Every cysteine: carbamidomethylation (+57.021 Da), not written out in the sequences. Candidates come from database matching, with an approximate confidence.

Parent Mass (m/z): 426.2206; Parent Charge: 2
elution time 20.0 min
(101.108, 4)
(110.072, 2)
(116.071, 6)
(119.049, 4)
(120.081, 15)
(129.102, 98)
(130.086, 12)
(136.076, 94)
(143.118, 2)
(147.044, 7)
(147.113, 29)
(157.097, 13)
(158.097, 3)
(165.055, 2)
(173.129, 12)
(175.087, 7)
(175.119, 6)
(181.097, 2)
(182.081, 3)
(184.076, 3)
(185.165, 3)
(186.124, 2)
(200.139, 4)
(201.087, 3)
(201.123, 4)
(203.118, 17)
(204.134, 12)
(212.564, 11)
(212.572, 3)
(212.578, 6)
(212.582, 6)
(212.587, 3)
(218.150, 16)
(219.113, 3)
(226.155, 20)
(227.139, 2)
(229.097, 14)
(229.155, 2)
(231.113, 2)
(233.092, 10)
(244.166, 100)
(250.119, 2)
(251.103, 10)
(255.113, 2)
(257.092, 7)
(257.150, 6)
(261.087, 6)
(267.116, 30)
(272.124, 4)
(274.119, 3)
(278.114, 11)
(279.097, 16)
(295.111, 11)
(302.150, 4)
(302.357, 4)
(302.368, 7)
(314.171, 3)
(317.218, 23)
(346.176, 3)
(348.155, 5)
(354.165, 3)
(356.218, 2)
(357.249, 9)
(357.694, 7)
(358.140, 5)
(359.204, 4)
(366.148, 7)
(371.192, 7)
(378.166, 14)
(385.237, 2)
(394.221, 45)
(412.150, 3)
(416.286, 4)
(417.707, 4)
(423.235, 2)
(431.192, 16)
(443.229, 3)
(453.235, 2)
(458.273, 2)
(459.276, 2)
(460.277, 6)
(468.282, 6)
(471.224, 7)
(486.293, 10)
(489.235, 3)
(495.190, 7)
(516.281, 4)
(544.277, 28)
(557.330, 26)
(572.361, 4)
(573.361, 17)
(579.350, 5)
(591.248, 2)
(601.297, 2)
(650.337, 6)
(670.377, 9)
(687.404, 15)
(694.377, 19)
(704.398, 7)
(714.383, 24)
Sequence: M[+15.9949]FAEIPK (confidence 0.50); M[+15.9949]FAELPK (confidence 0.50)
The I/L forms fit the peaks equally well.
Measured neutral mass: 850.427 Da
Peak annotations for the leading candidate:
- 101.108: Imm-K
- 120.081: Imm-F
- 129.102: y1-H2O+
- 130.086: y1-NH3+
- 147.113: y1+
- 226.155: y2-H2O+
- 227.139: y2-NH3+
- 231.113: b2-CH4SO+
- 244.166: y2+
- 267.116: a2+
- 295.111: b2+
- 302.150: b3-CH4SO+
- 314.171: int(AEI)
- 348.155: int(FAE)
- 357.249: y3+
- 366.148: b3+
- 394.221: precursor-CH4SO++
- 417.707: precursor-NH3++
- 431.192: b4-CH4SO+
- 468.282: y4-H2O+
- 486.293: y4+
- 495.190: b4+
- 544.277: b5-CH4SO+
- 557.330: y5+
- 704.398: y6+

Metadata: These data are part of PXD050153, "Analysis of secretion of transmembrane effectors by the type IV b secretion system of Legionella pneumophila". Taxon: Legionella pneumophila. The protease here was trypsin. Measured on Q Exactive (HCD).